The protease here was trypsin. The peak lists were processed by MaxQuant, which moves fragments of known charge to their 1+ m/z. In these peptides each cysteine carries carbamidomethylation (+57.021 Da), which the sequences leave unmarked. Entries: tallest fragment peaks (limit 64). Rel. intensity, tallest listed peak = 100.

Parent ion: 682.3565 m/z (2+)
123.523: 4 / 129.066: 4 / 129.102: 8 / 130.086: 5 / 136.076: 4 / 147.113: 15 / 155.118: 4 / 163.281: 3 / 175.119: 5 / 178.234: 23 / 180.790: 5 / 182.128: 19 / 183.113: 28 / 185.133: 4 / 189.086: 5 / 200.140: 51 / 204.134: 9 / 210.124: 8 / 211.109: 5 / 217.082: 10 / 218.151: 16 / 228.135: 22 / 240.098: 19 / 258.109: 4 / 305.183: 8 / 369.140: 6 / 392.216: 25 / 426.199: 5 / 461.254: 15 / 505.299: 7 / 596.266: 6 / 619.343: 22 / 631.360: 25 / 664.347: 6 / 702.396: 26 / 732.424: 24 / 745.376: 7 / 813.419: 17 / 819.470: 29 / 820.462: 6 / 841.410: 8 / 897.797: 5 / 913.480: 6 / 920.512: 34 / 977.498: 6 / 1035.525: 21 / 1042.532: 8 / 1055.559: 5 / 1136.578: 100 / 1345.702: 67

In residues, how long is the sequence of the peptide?
Residues: 13.

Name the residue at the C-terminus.
K = lysine.

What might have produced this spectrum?
QVTDTSLNLSTGK (almost certain)

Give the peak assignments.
{"129.102": "y1-H2O", "130.086": "y1-NH3", "147.113": "y1", "189.086": "internal TS", "200.140": "a2", "204.134": "y2", "210.124": "b2-H2O", "211.109": "b2-NH3", "217.082": "internal TD", "228.135": "b2", "305.183": "y3", "392.216": "y4", "426.199": "b4-H2O", "505.299": "y5", "619.343": "y6", "732.424": "y7", "745.376": "b7", "819.470": "y8", "841.410": "b8-H2O", "920.512": "y9", "1035.525": "y10", "1136.578": "y11"}

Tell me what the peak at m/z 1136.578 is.
The ion y11 gives the peak at m/z 1136.578; it corresponds to the last 11 residues (TDTSLNLSTGK), charge 1+.

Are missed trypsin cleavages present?
There are none.

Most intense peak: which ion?
mz=1136.578; ion=y11; description=the last 11 residues (TDTSLNLSTGK), charge 1+